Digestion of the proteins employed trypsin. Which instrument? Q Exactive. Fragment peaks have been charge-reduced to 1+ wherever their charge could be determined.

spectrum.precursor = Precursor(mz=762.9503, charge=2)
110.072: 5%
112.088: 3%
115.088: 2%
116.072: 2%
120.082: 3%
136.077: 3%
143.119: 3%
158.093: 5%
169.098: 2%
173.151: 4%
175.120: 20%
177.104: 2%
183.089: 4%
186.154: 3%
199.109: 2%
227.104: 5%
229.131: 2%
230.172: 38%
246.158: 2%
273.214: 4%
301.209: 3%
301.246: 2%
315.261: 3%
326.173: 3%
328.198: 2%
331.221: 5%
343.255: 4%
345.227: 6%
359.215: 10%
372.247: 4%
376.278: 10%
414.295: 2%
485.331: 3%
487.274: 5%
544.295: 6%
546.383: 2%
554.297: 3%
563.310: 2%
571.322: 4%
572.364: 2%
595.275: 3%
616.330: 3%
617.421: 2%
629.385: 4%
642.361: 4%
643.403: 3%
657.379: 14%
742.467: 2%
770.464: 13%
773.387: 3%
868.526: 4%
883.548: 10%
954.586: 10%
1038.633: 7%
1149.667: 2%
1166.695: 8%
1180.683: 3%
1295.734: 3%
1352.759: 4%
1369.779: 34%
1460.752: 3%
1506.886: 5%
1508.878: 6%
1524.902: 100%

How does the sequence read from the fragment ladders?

A neutral mass of 1523.886 Da follows from the precursor at m/z 762.9503 with charge 2+.

y ladder from the C-terminus, baseline water + proton = 19.018:
y1 175.120: +156.102 = R
y2 246.158: +71.038 = A
y3 345.227: +99.069 = V
y5 571.322: +226.095 = a gap that could be E + P
y6 642.361: +71.039 = A
y8 868.526: +226.165 = tentatively L/I + L/I
y10 1038.633: +170.107 = a gap that could be A + V, or G + L/I
y11 1166.695: +128.062 = Q
Subtract the last y ion from the whole peptide (MH+): 358.20 = E with the terminal +229.16

The b ions, taken from the N-terminus, build up from a proton (1.007):
b1 359.215: +358.208 = E with the terminal +229.16
b2 487.274: +128.059 = Q
b3 544.295: +57.021 = G
b4 657.379: +113.084 = L/I
b5 770.464: +113.085 = L/I
b6 883.548: +113.084 = L/I
b7 954.586: +71.038 = A
b9 1180.683: +226.097 = a gap that could be E + P
(MH+ - H2O) less the final b ion: 326.20 = a gap that this step does not resolve

Result: (tmt)-EQGLLLA[226.097]VAR, incomplete where a mass is shown. Any L could be I.

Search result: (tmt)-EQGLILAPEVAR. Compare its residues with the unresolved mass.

226.097 = PE (calculated 226.095)
Total: 1523.887 Da calculated, 1523.886 Da from the precursor.

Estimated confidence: 0.99
Fragment ions: 1524.902 prec, 230.172 intact tag, 175.120 y1, 657.379 b4, 770.464 b5, 954.586 b7, 883.548 b6, 359.215 b1, 1166.695 y11, 1038.633 y10, 544.295 b3, 345.227 y3, 331.221 a1, 487.274 b2, 158.093 y1-NH3, 571.322 y5, 629.385 a4, 868.526 y8, 642.361 y6, 554.297 y5-NH3, 112.088 R-NH3 immonium, 326.173 int. PEV, 1180.683 b9, 229.131 y2-NH3, 328.198 y3-NH3, 246.158 y2, 1149.667 y11-NH3, 742.467 a5